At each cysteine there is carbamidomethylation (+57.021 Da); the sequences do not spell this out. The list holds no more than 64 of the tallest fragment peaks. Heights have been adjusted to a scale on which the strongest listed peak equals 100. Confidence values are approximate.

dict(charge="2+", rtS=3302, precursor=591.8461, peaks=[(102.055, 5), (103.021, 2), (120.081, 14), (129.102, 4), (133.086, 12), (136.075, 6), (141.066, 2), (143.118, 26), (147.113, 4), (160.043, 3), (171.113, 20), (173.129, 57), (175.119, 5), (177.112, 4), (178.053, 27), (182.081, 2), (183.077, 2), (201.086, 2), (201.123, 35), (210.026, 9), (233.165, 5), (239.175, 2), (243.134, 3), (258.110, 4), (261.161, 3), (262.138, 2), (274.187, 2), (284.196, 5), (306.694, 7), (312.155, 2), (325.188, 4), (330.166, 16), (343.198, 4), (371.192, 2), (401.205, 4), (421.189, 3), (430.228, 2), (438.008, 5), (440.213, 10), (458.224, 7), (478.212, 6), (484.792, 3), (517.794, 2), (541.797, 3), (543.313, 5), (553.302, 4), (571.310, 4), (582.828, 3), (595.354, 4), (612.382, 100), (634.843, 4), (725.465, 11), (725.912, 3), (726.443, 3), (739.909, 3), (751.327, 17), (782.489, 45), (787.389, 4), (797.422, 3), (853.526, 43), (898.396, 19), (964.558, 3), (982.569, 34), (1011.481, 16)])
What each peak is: 175.119 y1 +R, 274.187 y2 +V, 612.382 y5 +PLQ, 306.694 y5 2+, 725.465 y6 +L, 782.489 y7 +G, 853.526 y8 +A, 982.569 y9 +E, 201.123 b2 +SL, 330.166 b3 +E, 401.205 b4 +A, 458.224 b5 +G, 571.310 b6 +L, 595.354 y5-NH3, 964.558 y9-H2O, 312.155 b3-H2O, 440.213 b5-H2O, 553.302 b6-H2O, 173.129 a2, 430.228 a5, 543.313 a6, 143.118 int GL-CO, 171.113 int GL, 183.077 int EA-H2O, 201.086 int EA, 243.134 int LE, 258.110 int EAG, 371.192 int LEAG, 102.055 immonium E
Possible sequences:
- SLEAGLPLQVR	very high, 99%
Modified residues: none; Precursor mass error: +0.7 ppm; Organism: Homo sapiens; Precursor neutral mass: 1181.678 Da; Residues whose order the peaks leave open: S1-L2, P7-Q9

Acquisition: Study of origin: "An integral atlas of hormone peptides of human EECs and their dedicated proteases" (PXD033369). This one is from Homo sapiens. The protease used was trypsin. Instrument: Orbitrap Exploris 480.